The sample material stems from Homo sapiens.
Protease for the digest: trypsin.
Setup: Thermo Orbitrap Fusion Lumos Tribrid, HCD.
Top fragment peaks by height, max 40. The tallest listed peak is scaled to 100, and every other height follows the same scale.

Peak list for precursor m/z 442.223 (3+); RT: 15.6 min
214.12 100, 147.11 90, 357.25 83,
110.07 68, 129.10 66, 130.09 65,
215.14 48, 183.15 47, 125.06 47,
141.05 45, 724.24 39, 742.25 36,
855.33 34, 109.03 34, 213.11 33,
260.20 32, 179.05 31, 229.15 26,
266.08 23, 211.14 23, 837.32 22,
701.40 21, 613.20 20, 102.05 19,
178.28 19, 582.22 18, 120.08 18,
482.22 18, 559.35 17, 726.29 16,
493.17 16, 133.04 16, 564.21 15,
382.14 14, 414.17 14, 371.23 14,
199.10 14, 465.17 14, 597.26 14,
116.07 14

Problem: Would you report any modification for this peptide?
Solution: Yes, list carbamidomethylation on C7.

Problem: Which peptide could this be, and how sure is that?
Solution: LEEDHAC[+57.0215]IPIK, probability 99%

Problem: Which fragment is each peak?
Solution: 102.05 (imm. E), 110.07 (imm. H), 129.10 (y1-H2O), 130.09 (y1-NH3), 133.04 (imm. C(cam)), 147.11 (y1), 215.14 (a2), 260.20 (y2), 357.25 (y3), 382.14 (internal EDH), 482.22 (internal HAC[+57.0215]I), 701.40 (y6), 837.32 (b7-H2O), 855.33 (b7)

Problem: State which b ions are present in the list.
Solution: b7.